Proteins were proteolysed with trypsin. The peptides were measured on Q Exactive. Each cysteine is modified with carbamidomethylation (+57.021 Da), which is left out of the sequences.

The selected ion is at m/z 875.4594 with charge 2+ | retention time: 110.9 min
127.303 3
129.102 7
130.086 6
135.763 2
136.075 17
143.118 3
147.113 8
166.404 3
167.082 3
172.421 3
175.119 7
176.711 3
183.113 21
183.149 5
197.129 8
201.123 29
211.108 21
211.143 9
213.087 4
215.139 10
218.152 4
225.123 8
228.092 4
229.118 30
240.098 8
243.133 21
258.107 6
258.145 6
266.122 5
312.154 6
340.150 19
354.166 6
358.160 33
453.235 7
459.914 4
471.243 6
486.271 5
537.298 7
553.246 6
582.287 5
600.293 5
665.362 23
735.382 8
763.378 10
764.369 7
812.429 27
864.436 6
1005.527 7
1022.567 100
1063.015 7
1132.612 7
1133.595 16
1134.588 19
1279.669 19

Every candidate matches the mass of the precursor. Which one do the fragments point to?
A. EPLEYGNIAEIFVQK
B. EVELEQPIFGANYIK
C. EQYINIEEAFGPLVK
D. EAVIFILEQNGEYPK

Which one? B, EVELEQPIFGANYIK. Matched b and y ions: 1 for A, 10 for B, 3 for C and 1 for D.

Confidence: 0.99
Peak assignments:
y1-H2O: 129.10
y1-NH3: 130.09
imm Y: 136.08
y1: 147.11
int. PI-CO: 183.15
a2: 201.12
b2-H2O: 211.11
int. PI: 211.14
int. EL-CO: 215.14
int. EL-H2O: 225.12
b2: 229.12
int. EQ-H2O: 240.10
int. EL: 243.13
int. EQ: 258.11
b3-H2O: 340.15
b3: 358.16
b4-H2O: 453.24
b4: 471.24
int. QPIF: 486.27
y4: 537.30
b5: 600.29
y6: 665.36
y7: 812.43
y9: 1022.57
y10-NH3: 1133.60
y11: 1279.67